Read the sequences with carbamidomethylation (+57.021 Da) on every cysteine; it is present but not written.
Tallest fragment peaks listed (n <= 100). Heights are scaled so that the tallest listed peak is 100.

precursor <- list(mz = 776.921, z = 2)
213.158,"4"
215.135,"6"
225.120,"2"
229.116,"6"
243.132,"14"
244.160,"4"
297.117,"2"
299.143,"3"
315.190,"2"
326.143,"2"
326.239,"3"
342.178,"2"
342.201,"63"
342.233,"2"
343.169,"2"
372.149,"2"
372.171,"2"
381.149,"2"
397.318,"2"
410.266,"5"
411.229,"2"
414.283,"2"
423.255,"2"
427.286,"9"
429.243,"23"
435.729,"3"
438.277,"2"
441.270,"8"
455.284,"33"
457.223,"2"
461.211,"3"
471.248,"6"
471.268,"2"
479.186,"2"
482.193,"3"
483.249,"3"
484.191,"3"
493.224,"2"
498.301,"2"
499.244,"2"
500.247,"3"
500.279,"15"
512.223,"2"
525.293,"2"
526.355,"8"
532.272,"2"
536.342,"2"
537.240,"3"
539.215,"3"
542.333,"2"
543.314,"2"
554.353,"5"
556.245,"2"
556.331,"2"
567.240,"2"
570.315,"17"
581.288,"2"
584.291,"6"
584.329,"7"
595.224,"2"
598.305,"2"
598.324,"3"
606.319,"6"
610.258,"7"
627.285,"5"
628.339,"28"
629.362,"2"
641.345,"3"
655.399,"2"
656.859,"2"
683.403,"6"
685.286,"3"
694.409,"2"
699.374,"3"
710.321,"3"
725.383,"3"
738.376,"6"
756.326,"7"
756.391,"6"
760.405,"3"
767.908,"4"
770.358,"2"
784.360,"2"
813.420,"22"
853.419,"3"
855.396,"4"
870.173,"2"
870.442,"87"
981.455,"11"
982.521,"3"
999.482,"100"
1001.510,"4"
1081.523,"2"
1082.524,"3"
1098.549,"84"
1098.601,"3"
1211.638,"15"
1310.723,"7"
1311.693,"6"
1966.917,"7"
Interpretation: LEVIVEGGQGAANAPK
Confidence in the match: 99%
Mods: none | Theoretical neutral mass: 1551.8257 Da | Cleavages seen: 11 of 15 | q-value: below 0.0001 | Measured neutral mass: 1551.827 Da
Labelled peaks: y4 = 429.24, y5 +A = 500.28, y7 +GA = 628.34, y8 +Q = 756.39, y9 +G = 813.42, y10 +G = 870.44, y10++ = 435.73, y11 +E = 999.48, y11++ = 500.25, y12 +V = 1098.55, y13 +I = 1211.64, y13++ = 606.32, y14 +V = 1310.72, b2 +LE = 243.13, b3 +V = 342.20, b4 +I = 455.28, b5 +V = 554.35, b6 +E = 683.40, b10 = 982.52, y5-NH3 = 483.25, y10-NH3 = 853.42, y12-NH3 = 1081.52, b2-H2O = 225.12, b5-H2O = 536.34, a2 = 215.14, a5 = 526.36, a6 = 655.40, p-H2O++ = 767.91, int. VI = 213.16, int. EV = 229.12, int. EGGQ = 372.15, int. EVIV = 441.27, y12-NH3 13C = 1082.52

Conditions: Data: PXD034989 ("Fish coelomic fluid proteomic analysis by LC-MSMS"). Digestion: trypsin. The experiment used timsTOF Pro as its mass spectrometer.